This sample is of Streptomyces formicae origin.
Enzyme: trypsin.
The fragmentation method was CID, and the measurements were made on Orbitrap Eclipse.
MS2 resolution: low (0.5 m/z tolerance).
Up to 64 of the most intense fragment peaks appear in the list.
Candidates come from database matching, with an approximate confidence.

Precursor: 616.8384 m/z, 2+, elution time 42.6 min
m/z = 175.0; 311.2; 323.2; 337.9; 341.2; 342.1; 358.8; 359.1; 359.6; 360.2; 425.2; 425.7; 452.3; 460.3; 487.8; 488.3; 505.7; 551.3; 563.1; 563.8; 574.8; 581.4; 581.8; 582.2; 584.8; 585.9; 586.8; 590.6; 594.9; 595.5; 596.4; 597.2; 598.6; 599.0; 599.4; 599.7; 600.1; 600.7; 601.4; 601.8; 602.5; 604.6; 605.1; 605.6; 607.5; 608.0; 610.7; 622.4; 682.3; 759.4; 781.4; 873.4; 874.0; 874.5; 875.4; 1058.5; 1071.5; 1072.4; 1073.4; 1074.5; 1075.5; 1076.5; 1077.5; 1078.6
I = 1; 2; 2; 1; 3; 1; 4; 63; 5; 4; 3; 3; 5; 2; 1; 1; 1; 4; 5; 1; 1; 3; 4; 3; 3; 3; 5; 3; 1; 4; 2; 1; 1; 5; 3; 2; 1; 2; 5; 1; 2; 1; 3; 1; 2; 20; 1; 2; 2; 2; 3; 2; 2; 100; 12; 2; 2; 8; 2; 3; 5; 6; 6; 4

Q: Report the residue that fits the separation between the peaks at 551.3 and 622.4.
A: With a residue mass of 71.0, alanine (A) matches the gap of 71.1.

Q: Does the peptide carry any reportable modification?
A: Yes, it is modified: a TMTpro tag on the N-terminus.

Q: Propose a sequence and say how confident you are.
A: (tmtpro)-FVAHDPSR [0.99]

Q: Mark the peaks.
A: y3-H2O 341.2, y3 359.1, b1 452.3, b2 551.3, p-H2O^2 608.0, b3 622.4, y7 781.4, b5 874.5, b5 isotope 875.4

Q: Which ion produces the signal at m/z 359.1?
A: m/z 359.1 corresponds to y3, i.e. the last 3 residues (PSR), charge 1+.